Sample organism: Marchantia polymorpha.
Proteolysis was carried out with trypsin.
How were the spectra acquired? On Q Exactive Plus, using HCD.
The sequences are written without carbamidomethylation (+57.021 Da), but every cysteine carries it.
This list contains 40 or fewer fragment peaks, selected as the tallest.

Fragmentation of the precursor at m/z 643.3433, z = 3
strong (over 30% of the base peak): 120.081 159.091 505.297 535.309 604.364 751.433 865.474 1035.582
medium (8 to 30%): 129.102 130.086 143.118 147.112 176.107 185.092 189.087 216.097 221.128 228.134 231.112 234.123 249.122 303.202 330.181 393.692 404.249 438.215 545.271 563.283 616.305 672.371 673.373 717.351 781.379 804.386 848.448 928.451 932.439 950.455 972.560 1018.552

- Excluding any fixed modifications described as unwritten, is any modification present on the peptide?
  No, none to report.

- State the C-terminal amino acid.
  Lysine (K).

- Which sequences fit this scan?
  FTVNTATSAGLNFVTTGVK
How sure: very high, 99%
Competing matches: none close

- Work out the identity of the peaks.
  - 147.112: y1+
- 303.202: y3+
- 404.249: y4+
- 505.297: y5+
- 604.364: y6+
- 751.433: y7+
- 865.474: y8+
- 1035.582: y10+
- 249.122: b2+
- 563.283: b5+
- 950.455: b10+
- 129.102: y1-H2O+
- 130.086: y1-NH3+
- 848.448: y8-NH3+
- 1018.552: y10-NH3+
- 231.112: b2-H2O+
- 330.181: b3-H2O+
- 545.271: b5-H2O+
- 616.305: b6-H2O+
- 717.351: b7-H2O+
- 804.386: b8-H2O+
- 932.439: b10-H2O+
- 221.128: a2+
- 189.087: internal-TS
- 216.097: internal-NT
- 228.134: internal-LN
- 120.081: imm(F)

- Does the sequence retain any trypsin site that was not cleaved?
  It has none.

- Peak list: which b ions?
  b2, b5 and b10.

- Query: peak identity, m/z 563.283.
  The ion at m/z 563.283 is b5+, corresponding to the first 5 residues (FTVNT), charge 1+.